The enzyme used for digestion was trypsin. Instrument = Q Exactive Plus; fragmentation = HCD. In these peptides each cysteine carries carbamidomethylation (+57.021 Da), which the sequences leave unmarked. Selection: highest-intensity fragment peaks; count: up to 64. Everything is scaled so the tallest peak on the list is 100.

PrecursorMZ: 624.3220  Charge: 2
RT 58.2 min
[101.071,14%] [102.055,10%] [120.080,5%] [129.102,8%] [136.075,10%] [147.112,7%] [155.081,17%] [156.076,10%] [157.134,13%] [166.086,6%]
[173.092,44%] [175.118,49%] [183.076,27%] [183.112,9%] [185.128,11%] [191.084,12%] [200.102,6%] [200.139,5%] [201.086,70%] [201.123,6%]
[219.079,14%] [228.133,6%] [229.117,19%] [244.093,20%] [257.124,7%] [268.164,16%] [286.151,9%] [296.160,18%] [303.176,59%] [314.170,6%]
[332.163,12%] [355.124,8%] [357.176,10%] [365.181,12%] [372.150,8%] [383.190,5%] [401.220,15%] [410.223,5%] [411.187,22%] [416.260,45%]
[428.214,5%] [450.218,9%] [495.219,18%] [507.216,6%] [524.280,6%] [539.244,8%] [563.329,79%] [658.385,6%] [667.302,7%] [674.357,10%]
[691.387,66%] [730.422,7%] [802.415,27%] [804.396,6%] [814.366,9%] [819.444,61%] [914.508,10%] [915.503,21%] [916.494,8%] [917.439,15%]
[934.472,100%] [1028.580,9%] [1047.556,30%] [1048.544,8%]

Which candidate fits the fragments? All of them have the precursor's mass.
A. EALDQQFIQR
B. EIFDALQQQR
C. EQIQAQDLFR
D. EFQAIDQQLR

(A)

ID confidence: 0.99
Explained peaks:
* 101.07 = imm. Q
* 102.06 = a1
* 120.08 = imm. F
* 157.13 = int. AL-CO
* 173.09 = a2
* 175.12 = y1
* 183.08 = b2-H2O
* 185.13 = int. AL
* 201.09 = b2
* 201.12 = int. LD-CO
* 229.12 = int. LD
* 244.09 = int. DQ
* 257.12 = int. QQ
* 286.15 = y2-NH3
* 296.16 = b3-H2O
* 303.18 = y2
* 314.17 = b3
* 357.18 = int. LDQ
* 372.15 = int. DQQ
* 410.22 = y6++
* 411.19 = b4-H2O
* 416.26 = y3
* 428.21 = int. ALDQ
* 524.28 = y8++
* 539.24 = b5-H2O
* 563.33 = y4
* 667.30 = b6-H2O
* 674.36 = y5-NH3
* 691.39 = y5
* 802.42 = y6-NH3
* 814.37 = b7-H2O
* 819.44 = y6
* 917.44 = y7-NH3
* 934.47 = y7
* 1047.56 = y8